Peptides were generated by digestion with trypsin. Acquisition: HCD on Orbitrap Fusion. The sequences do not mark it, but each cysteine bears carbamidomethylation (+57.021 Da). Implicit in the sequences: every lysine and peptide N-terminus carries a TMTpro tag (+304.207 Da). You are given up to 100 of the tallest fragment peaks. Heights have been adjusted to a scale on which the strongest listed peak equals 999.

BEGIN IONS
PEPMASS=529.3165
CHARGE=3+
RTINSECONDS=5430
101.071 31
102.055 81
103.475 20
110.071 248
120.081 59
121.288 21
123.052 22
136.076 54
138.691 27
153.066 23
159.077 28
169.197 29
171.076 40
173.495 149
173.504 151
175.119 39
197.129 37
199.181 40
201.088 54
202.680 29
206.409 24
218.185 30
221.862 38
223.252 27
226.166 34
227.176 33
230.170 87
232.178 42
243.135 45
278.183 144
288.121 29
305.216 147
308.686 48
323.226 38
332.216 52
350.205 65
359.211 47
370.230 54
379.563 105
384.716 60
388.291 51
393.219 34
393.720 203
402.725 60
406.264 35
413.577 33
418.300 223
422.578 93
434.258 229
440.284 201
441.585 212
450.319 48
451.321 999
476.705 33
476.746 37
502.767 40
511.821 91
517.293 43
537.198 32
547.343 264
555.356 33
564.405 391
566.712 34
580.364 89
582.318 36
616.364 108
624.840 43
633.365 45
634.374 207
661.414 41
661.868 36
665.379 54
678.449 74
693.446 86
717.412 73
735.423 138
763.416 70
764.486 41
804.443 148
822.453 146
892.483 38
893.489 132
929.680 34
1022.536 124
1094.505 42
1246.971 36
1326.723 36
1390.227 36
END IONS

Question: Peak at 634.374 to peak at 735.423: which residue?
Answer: Difference 101.049, in line with threonine (T) (residue mass 101.048).

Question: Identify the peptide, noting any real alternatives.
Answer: ELSTSAEIK (very high, 99%)

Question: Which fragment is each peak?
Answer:
* 102.055 = immonium E
* 159.077 = internal SA
* 201.088 = internal AE
* 226.166 = y1++
* 243.135 = internal EI
* 288.121 = internal SAE
* 305.216 = intact tag
* 406.264 = a1
* 434.258 = b1
* 451.321 = y1
* 547.343 = b2
* 564.405 = y2
* 616.364 = b3-H2O
* 634.374 = b3
* 693.446 = y3
* 717.412 = b4-H2O
* 735.423 = b4
* 764.486 = y4
* 804.443 = b5-H2O
* 822.453 = b5
* 893.489 = b6
* 1022.536 = b7